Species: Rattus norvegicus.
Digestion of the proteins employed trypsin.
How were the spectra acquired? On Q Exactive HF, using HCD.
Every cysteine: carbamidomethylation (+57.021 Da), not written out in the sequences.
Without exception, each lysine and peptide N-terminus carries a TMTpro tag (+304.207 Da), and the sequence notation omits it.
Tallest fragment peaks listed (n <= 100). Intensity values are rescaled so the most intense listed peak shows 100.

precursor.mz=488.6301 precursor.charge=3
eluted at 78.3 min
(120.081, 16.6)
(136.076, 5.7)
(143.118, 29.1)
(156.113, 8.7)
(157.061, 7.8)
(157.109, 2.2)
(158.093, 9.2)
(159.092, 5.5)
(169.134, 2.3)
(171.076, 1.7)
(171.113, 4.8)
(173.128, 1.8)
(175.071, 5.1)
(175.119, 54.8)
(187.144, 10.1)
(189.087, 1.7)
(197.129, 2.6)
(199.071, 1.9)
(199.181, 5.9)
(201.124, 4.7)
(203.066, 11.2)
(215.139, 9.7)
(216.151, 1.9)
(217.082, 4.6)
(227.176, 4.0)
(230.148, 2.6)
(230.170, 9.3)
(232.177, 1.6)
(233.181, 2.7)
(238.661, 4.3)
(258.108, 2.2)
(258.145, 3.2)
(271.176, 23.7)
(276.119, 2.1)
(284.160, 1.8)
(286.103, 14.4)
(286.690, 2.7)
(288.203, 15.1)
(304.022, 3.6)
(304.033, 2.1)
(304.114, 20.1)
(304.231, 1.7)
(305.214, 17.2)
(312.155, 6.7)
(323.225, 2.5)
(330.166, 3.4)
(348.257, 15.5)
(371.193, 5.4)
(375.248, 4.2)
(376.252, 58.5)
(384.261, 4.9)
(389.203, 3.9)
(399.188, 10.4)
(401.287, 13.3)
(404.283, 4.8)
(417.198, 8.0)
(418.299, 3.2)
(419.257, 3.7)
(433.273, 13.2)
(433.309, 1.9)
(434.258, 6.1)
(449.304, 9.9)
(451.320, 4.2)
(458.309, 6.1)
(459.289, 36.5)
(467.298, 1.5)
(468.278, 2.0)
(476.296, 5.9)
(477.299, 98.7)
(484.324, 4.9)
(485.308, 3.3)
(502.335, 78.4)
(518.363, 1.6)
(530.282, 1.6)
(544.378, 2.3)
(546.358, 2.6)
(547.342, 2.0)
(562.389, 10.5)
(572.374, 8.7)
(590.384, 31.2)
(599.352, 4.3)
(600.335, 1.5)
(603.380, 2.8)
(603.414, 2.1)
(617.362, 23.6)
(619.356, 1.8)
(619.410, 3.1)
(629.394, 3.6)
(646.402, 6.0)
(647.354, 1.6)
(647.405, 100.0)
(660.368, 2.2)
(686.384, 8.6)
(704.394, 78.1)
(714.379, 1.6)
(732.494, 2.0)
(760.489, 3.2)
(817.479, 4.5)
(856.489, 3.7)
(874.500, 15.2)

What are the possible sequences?
1) ATLGISDTLIR [99%]

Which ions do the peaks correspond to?
- int(LG-CO), 143.118
- y1-H2O, 157.109
- y1-NH3, 158.093
- int(LG), 171.113
- int(IS-CO), 173.128
- int(SD-CO), 175.071
- y1, 175.119
- int(TL-CO), 187.144
- int(DT-CO), 189.087
- int(TL-H2O), 197.129
- int(DT-H2O), 199.071
- int(LI-CO), 199.181
- int(IS), 201.124
- int(SD), 203.066
- int(TL), 215.139
- int(DT), 217.082
- int(LI), 227.176
- int(GIS), 258.145
- y2-NH3, 271.176
- int(SDT-H2O), 286.103
- y2, 288.203
- int(SDT), 304.114
- tag ion, 305.214
- int(DTL-H2O), 312.155
- int(DTL), 330.166
- a1, 348.257
- b1, 376.252
- y3-NH3, 384.261
- y3, 401.287
- int(ISDT), 417.198
- a2, 449.304
- b2-H2O, 459.289
- b2, 477.299
- y4-H2O, 484.324
- y4-NH3, 485.308
- y4, 502.335
- a3, 562.389
- b3-H2O, 572.374
- b3, 590.384
- y5-H2O, 599.352
- y5-NH3, 600.335
- y5, 617.362
- a4, 619.410
- b4-H2O, 629.394
- b4, 647.405
- y6-H2O, 686.384
- y6, 704.394
- a5, 732.494
- b5, 760.489
- y7, 817.479
- y8-H2O, 856.489
- y8, 874.500

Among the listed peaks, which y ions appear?
y1, y2, y3, y4, y5, y6, y7 and y8.

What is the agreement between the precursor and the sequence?
Calculation gives m/z 488.6299, hence an error of +0.3 ppm.